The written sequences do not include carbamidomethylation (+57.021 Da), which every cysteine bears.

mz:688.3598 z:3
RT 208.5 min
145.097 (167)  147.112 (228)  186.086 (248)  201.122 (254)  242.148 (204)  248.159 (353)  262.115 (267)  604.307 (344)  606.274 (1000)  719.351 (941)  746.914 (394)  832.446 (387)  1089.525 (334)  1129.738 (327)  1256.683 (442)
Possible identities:
#1 ATFNAVLGSLQELLDNETK | 90%
Elemental formula: C90H147N23O32
Calculated monoisotopic mass: 2062.0582 Da
Error: -0.3 ppm
Matched intensity: 80%
Backbone bonds with an ion: 7 of 18
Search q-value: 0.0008
Neutral mass: 2062.058 Da
Explained peaks:
145.097 (167) [a2]  147.112 (228) [y1]  186.086 (248) [NA internal]  201.122 (254) [SL internal]  242.148 (204) [LQ internal]  248.159 (353) [y2]  262.115 (267) [FN internal]  604.307 (344) [b6]  606.274 (1000) [y5]  719.351 (941) [y6]  746.914 (394) [?]  832.446 (387) [y7]  1089.525 (334) [y9]  1129.738 (327) [?]  1256.683 (442) [?]

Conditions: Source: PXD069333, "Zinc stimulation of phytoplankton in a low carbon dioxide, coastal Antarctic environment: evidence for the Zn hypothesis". Sample conditions: organism: marine phytoplankton community (marine metagenome); material: seawater particulate biomass on GFF filter; setting: coastal Antarctic surface ocean, shipboard incubation; treatment: zinc. Protein cleavage by trypsin. Analysis was carried out on Orbitrap Fusion.